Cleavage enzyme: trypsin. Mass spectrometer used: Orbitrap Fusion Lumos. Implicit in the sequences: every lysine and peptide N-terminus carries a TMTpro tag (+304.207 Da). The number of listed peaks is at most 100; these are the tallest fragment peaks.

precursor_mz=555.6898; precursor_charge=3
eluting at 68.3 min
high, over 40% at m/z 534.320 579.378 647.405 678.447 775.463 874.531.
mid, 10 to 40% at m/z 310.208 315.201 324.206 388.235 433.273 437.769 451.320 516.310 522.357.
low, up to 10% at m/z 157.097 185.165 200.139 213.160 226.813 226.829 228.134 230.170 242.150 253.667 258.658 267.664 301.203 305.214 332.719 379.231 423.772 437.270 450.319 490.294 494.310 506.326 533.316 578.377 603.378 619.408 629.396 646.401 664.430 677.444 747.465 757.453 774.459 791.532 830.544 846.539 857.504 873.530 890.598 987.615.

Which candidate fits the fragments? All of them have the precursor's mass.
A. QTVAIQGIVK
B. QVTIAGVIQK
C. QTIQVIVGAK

C, that is, QTIQVIVGAK. Tally of matched b and y ions: 3 for A, 5 for B and 12 for C.

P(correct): 0.99
Fragment assignments:
157.097 → internal VG
185.165 → internal VI-CO
200.139 → internal QV-CO
213.160 → internal VI
228.134 → internal QV
242.150 → internal IQ
305.214 → cleaved tag
433.273 → b1
451.320 → y1
506.326 → a2
516.310 → b2-H2O
522.357 → y2
534.320 → b2
579.378 → y3
619.408 → a3
629.396 → b3-H2O
647.405 → b3
678.447 → y4
747.465 → a4
757.453 → b4-H2O
775.463 → b4
791.532 → y5
846.539 → a5
857.504 → b5-NH3
874.531 → b5
890.598 → y6
987.615 → b6